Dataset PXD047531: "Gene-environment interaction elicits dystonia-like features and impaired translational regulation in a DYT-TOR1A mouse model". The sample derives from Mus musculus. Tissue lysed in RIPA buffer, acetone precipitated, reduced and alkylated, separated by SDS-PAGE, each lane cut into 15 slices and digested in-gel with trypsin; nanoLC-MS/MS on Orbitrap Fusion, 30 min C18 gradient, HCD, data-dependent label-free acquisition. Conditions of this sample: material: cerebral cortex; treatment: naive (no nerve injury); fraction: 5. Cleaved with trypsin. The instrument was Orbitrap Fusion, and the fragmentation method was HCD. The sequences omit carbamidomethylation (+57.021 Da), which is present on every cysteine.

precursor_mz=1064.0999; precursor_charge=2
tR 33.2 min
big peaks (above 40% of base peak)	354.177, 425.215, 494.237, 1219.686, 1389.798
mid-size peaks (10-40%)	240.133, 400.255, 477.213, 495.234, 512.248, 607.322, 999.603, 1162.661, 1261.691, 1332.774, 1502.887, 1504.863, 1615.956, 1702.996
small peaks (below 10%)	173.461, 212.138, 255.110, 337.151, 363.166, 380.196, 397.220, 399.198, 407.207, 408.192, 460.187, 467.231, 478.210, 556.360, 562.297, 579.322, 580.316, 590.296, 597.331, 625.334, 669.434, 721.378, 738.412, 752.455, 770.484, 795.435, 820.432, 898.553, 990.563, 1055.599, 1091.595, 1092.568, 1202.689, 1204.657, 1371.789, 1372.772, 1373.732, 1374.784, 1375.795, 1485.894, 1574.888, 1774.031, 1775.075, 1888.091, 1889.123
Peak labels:
  400.26 y4
  556.36 y5
  669.43 y6
  770.48 y7
  898.55 y8
  999.60 y9
  1162.66 y10
  1219.69 y11
  1332.77 y12
  1389.80 y13
  1502.89 y14
  1615.96 y15
  1703.00 y16
  1774.03 y17
  1888.09 y18
  240.13 b2
  354.18 b3
  425.22 b4
  512.25 b5
  625.33 b6
  738.41 b7
  795.44 b8
  1371.79 y13-H2O
  1372.77 y13-NH3
  337.15 b3-NH3
  407.21 b4-H2O
  408.19 b4-NH3
  494.24 b5-H2O
  607.32 b6-H2O
  721.38 b7-NH3
  212.14 a2
  397.22 a4
  1055.60 precursor-NH3++
Proposed sequence: [Delta:H(2)C(2)]-VNNASLIGLGYTQTLRPGVK (90%)
PTMs: an acetaldehyde adduct on the N-terminus; Monoisotopic mass: 2126.1848 Da; Precursor mass error: +0.2 ppm; Intensity explained: 78%; Source protein: Non-selective voltage-gated ion channel VDAC3 (Vdac3, Q60931); Species: Mus musculus; Observed mass: 2126.185 Da